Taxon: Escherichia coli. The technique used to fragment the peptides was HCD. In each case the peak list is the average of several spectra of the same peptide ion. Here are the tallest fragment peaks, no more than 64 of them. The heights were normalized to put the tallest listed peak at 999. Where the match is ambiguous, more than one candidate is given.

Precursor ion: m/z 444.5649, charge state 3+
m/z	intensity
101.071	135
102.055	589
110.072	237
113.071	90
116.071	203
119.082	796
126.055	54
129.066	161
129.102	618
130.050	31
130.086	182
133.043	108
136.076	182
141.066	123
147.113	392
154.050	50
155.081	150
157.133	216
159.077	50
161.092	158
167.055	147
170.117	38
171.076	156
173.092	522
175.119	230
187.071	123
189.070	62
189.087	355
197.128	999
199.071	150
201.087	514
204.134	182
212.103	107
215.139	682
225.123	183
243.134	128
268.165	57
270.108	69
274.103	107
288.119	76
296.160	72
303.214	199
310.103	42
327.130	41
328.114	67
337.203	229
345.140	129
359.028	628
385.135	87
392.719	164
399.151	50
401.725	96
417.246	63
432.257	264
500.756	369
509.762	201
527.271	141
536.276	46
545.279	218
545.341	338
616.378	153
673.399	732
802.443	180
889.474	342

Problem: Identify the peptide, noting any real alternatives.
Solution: ELAESEGAIERK [firm]

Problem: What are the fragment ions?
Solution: 147.113 is y1 | 303.214 is y2 | 432.257 is y3 | 545.341 is y4 | 616.378 is y5 | 673.399 is y6 | 337.203 is y6^2 | 802.443 is y7 | 401.725 is y7^2 | 889.474 is y8 | 509.762 is y9^2 | 545.279 is y10^2 | 243.134 is b2 | 129.102 is y1-H2O | 130.086 is y1-NH3 | 392.719 is y7-H2O^2 | 500.756 is y9-H2O^2 | 536.276 is y10-H2O^2 | 225.123 is b2-H2O | 296.160 is b3-H2O | 102.055 is a1 | 215.139 is a2 | 101.071 is internal-GA-CO | 129.066 is internal-GA | 159.077 is internal-EG-CO | 173.092 is internal-AE-CO | 187.071 is internal-EG | 201.087 is internal-AE | 270.108 is internal-AES-H2O | 274.103 is internal-SEG | 288.119 is internal-AES | 345.140 is internal-SEGA

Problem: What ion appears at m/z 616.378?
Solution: m/z 616.378: y5, the last 5 residues (AIERK), charge 1+.

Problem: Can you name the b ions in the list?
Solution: b2.